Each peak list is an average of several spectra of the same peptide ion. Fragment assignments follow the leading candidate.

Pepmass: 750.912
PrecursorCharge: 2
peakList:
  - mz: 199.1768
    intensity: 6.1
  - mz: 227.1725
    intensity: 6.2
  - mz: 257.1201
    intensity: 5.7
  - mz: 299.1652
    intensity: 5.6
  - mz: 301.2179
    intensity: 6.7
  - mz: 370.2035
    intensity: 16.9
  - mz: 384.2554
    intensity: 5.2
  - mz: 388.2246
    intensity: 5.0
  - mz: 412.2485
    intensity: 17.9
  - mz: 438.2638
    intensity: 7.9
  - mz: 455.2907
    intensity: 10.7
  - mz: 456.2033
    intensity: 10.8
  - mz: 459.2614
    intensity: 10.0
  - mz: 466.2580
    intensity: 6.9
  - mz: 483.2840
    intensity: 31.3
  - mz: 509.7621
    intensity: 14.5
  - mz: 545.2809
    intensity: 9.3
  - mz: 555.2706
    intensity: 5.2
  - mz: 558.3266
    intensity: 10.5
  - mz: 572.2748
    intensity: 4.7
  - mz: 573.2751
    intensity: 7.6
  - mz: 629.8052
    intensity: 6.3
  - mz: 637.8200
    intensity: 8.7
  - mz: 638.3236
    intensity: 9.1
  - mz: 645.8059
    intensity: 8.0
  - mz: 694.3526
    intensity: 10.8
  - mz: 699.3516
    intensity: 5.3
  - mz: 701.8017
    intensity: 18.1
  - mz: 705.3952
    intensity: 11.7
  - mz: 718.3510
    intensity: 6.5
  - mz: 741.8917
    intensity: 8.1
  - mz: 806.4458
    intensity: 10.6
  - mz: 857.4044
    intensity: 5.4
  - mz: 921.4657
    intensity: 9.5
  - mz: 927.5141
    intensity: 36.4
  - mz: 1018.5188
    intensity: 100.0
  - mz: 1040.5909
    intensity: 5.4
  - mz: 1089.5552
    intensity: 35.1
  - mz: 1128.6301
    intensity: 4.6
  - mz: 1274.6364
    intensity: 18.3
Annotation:
199.1768 a2
227.1725 b2
257.1201 internal GQA
299.1652 internal IGQ
370.2035 internal IGQA
384.2554 a4
388.2246 y4
412.2485 b4
455.2907 a5
459.2614 y5
466.2580 b5-NH3
483.2840 b5
509.7621 y10(2+)
545.2809 y11(2+)
558.3266 y6
637.8200 y13(2+)
638.3236 y13(2+) iso1
705.3952 y7
741.8917 parent-H2O(2+)
806.4458 y8
921.4657 y9
1018.5188 y10
1089.5552 y11
1274.6364 y13
First choice: LIGQAPDTFVAAAAR
Match confidence: 99%
PTMs: none | Calculated monoisotopic mass: 1499.8096 Da | Order not shown by the fragments: G3-Q4, A12-R15

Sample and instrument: Sampled organism(s): Zea mays. Fragmentation by CID.